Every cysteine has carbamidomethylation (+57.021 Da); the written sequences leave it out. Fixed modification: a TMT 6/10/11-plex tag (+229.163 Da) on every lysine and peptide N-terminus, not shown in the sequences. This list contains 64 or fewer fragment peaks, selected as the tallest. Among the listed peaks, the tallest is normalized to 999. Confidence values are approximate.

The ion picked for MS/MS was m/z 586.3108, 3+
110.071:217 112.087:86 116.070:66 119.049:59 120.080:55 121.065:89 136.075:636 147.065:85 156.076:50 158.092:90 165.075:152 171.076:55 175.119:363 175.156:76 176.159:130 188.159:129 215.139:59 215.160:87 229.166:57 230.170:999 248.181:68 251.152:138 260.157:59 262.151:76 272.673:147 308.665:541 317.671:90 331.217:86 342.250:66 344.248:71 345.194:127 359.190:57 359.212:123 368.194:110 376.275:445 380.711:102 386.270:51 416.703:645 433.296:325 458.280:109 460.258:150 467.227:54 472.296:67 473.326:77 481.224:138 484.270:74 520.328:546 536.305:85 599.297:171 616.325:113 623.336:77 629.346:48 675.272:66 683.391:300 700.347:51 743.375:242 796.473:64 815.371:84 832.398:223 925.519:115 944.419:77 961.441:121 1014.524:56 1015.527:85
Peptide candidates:
#1 RDN(deam)TN(deam)EIYSGK: 0.99
Modifications: deamidation on N3 and deamidation on N5 | Elemental formula: C69[13C]8H123N17[15N]2O27 | Calculated monoisotopic mass: 1755.9045 Da | Mass error: +3.5 ppm | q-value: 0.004 | Species: Homo sapiens | Order not shown by the fragments: none
Identified fragments:
  112.087 immonium R-NH3
  136.075 immonium Y
  230.170 whole tag
  251.152 b(2)++
  308.665 b(3)++
  359.190 b(4)++
  376.275 y(1)
  386.270 b(1)
  416.703 b(5)++
  433.296 y(2)
  481.224 b(6)++
  484.270 b(2)-NH3
  520.328 y(3)
  599.297 b(3)-NH3
  616.325 b(3)
  683.391 y(4)
  700.347 b(4)-NH3
  796.473 y(5)
  815.371 b(5)-NH3
  832.398 b(5)
  925.519 y(6)
  944.419 b(6)-NH3
  961.441 b(6)

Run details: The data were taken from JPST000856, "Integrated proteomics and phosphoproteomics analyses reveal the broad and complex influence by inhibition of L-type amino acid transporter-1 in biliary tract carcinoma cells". The material is from Homo sapiens. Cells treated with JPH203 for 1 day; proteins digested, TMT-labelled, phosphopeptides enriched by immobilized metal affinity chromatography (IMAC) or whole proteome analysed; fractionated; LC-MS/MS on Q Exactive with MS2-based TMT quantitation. Recorded for this sample: strain: KKU-100; material: biliary tract cancer cells; extract: whole proteome. Proteolytic enzyme: trypsin. Spectra from Q Exactive.